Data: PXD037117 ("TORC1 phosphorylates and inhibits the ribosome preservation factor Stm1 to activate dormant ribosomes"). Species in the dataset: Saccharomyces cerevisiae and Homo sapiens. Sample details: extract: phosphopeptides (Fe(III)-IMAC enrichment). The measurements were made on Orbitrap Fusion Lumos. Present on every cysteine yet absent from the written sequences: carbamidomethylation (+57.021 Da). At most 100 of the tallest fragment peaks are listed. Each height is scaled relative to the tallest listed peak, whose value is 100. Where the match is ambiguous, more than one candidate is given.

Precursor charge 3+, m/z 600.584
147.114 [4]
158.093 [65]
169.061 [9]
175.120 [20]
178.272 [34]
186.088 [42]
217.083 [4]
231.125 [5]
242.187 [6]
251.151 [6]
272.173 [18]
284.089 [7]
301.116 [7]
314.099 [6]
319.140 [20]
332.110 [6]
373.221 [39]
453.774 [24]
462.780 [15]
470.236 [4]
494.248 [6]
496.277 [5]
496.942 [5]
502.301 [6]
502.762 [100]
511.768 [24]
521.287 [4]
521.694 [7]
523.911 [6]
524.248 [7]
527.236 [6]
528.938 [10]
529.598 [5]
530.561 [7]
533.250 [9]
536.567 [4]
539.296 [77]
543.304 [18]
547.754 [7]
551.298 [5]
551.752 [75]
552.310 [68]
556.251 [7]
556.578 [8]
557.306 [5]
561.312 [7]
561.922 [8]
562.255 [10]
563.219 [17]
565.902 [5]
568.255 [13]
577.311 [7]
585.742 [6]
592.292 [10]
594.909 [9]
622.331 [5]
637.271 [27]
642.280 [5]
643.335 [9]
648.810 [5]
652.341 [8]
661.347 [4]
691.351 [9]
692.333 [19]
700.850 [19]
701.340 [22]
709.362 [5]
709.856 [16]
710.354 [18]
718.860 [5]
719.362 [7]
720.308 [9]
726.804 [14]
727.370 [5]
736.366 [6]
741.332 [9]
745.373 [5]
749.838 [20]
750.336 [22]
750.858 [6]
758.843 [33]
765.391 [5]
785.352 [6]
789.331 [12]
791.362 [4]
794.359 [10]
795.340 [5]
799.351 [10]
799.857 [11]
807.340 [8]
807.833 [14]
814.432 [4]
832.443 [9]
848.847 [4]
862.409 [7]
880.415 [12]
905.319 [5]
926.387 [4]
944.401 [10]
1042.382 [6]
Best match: NADSEIKHST(ph)PS(ph)PTR, probability 0.90 or NADSEIKHS(ph)TPS(ph)PTR, probability 0.10
Modifications: phosphorylation on T10 and phosphorylation on S12; Calculated monoisotopic mass: 1798.7288 Da; Explained intensity: 33%
Peak annotations, taking the likeliest candidate: y5-H3PO4+ (539.296) | a2+ (158.093) | b2+ (186.088) | y3+ (373.221) | y13-H3PO4++ (758.843) | y5+ (637.271) | y1+ (175.120) | y5++ (319.140) | y13++ (807.833) | y8-H3PO4+ (944.401) | y14-H3PO4++ (794.359) | b2-NH3+ (169.061) | y6-H3PO4+ (720.308) | precursor-NH3+++ (594.909) | b10-H3PO4++ (533.250) | y7-H3PO4+ (807.340) | b3+ (301.116) | b3-NH3+ (284.089) | y8++ (521.694) | internal DSE (332.110) | internal DSE-H2O (314.099) | y9++ (585.742) | y8+ (1042.382) | y10++ (642.280) | y7+ (905.319)